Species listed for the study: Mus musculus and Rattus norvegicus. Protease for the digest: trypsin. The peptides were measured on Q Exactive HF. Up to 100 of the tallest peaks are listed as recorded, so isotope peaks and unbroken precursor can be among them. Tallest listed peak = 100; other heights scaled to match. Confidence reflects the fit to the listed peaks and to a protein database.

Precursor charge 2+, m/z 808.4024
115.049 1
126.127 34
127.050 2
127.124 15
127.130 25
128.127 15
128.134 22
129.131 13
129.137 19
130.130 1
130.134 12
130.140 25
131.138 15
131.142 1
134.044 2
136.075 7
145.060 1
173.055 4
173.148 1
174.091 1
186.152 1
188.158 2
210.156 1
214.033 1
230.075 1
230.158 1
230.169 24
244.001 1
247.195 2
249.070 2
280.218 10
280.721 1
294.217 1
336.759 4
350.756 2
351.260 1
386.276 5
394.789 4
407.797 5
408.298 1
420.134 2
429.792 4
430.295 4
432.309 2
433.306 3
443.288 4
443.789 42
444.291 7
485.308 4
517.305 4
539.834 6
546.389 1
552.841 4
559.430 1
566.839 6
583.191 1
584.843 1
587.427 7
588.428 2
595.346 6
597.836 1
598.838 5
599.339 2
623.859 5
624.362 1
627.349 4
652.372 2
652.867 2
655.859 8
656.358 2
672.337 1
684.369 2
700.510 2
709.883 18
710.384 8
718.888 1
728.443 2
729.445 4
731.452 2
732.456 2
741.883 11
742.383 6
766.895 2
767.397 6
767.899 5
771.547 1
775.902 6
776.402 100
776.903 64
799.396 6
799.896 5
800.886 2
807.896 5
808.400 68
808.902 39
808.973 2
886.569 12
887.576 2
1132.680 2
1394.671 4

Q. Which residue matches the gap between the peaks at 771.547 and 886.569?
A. The gap equals 115.022 and corresponds to aspartate (D), which has a residue mass of 115.027.

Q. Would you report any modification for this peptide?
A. Yes (a TMT 6/10/11-plex tag on the N-terminus, a TMT 6/10/11-plex tag on K1 and oxidation on M5).

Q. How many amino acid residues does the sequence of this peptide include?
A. The peptide is 11 residues long.

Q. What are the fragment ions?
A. 134.044 y1+, 249.070 y2+, 420.134 y5+, 583.191 y6+, 587.427 b1+, 700.510 b2+, 771.547 b3+, 886.569 b4+, 517.305 b5++, 598.838 b6++, 627.349 b7++, 655.859 b8++, 684.369 b9++, 741.883 b10++, 559.430 a1+, 776.402 p-CH4SO++, 799.396 p-H2O++, 808.400 p++, 136.075 imm Y, 230.169 tag ion, 126.127 reporter, 127.124 reporter, 127.130 reporter, 128.127 reporter, 128.134 reporter, 129.131 reporter, 129.137 reporter, 130.130 reporter, 130.134 reporter, 130.140 reporter, 131.138 reporter, 131.142 reporter, 588.428 b1+ 13C, 599.339 b6++ 13C, 656.358 b8++ 13C, 742.383 b10++ 13C, 776.903 p-CH4SO++ 13C, 799.896 p-H2O++ 13C, 808.902 p++ 13C, 887.576 b4+ 13C

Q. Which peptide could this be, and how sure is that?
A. {"[TMT6plex]-K[TMT6plex]LADM[Oxidation]YGGGDD": 0.99}

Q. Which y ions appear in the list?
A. y1, y2, y5 and y6.

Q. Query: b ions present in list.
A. b1, b2, b3, b4, b5, b6, b7, b8, b9 and b10.